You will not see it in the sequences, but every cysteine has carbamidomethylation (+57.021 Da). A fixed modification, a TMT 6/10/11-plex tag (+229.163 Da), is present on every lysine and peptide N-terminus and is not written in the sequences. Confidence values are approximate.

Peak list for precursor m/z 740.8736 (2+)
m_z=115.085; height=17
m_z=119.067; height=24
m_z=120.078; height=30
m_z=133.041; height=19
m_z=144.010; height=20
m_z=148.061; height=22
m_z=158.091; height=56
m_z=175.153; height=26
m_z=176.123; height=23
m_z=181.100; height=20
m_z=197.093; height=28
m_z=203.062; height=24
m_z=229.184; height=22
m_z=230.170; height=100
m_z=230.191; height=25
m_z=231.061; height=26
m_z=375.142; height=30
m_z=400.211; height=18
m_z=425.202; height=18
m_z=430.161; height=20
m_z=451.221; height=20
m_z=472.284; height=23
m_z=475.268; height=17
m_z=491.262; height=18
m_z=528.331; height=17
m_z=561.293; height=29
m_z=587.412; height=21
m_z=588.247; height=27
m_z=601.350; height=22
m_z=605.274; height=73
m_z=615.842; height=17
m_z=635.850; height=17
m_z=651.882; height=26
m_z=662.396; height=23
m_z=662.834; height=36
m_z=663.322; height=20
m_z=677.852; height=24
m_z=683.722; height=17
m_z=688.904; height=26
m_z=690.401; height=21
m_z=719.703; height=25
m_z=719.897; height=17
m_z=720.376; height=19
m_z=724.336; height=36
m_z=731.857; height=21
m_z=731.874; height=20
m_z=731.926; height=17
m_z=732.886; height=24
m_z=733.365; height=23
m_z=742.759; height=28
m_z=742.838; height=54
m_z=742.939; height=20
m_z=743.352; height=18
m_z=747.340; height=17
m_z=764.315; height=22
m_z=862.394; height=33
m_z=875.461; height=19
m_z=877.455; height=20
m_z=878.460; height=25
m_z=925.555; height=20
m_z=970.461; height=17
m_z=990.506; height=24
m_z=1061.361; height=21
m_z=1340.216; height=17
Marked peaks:
133.041 → immonium C(cam)
158.091 → y1-NH3
230.170 → whole tag
375.142 → y3-NH3
588.247 → y5-NH3
601.350 → b3-H2O
605.274 → y5
690.401 → b4
731.874 → precursor-H2O^2+
862.394 → y8
990.506 → b7
Peptide call: LEFAADNVGCR (0.90)
Molecular formula: C60[13C]4H102N17[15N]O20S; Calculated monoisotopic mass: 1479.7343 Da; Mass error: -1.1 ppm; Explained intensity: 26%; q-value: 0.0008; Precursor neutral mass: 1479.733 Da

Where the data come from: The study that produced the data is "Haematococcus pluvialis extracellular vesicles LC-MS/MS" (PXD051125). The sample: organism: Haematococcus pluvialis; material: extracellular vesicles from culture medium; treatment: high light (350 µmol/m2/s) and sodium acetate (45 mM) stress; extract: exosome protein extraction kit, tryptic peptides; method: TMT labelling, HPLC fractionation, LC-MS/MS. Cleavage enzyme: trypsin.